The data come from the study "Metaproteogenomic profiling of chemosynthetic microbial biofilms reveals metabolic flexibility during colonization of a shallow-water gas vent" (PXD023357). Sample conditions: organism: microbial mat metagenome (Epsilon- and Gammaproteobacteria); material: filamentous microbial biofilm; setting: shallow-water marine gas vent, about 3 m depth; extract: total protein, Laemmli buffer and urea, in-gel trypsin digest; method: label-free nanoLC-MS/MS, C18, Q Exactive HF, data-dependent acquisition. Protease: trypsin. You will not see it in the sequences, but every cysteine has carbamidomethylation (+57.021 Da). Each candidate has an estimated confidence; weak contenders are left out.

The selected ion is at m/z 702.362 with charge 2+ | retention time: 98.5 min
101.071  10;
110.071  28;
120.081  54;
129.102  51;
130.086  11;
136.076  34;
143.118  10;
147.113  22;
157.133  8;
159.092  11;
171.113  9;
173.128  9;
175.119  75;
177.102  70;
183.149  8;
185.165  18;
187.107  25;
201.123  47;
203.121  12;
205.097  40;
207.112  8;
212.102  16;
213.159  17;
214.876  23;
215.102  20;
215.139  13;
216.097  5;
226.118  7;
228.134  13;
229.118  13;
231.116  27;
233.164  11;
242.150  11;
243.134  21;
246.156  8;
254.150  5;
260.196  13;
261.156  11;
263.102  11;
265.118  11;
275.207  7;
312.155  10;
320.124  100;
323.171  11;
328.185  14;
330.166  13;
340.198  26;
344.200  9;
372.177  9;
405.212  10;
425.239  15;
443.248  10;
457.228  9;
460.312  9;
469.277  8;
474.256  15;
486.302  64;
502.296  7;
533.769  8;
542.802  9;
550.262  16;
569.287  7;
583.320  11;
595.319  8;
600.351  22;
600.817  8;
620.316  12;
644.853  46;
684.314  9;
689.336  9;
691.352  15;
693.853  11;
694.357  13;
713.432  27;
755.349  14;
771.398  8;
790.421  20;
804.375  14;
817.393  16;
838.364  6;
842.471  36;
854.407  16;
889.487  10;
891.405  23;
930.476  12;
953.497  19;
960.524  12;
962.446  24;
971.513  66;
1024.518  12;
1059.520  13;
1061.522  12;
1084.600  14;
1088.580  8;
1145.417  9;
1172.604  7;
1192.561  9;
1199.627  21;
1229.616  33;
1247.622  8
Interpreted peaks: 147.11 [y1], 275.21 [y2], 486.30 [y4], 600.35 [y5], 713.43 [y6], 842.47 [y7], 971.51 [y8], 1084.60 [y9], 542.80 [y9++], 1199.63 [y10], 205.10 [b2], 320.12 [b3], 804.38 [b7], 129.10 [y1-H2O], 130.09 [y1-NH3], 469.28 [y4-NH3], 583.32 [y5-NH3], 953.50 [y8-H2O], 177.10 [a2], 693.85 [p-NH3++], 340.20 [internal PNK], 372.18 [internal IEE], 120.08 [Imm-F], 694.36 [p-NH3++ isotope]
Best match: GFDIEELNPNKK [99%]
PTMs: none
Molecular formula: C62H98N16O21
Intensity explained: 39%
Bond coverage: 9 of 11
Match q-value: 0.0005
Precursor neutral mass: 1402.709 Da
Stretches of unproven order: G1-F2, P9-N10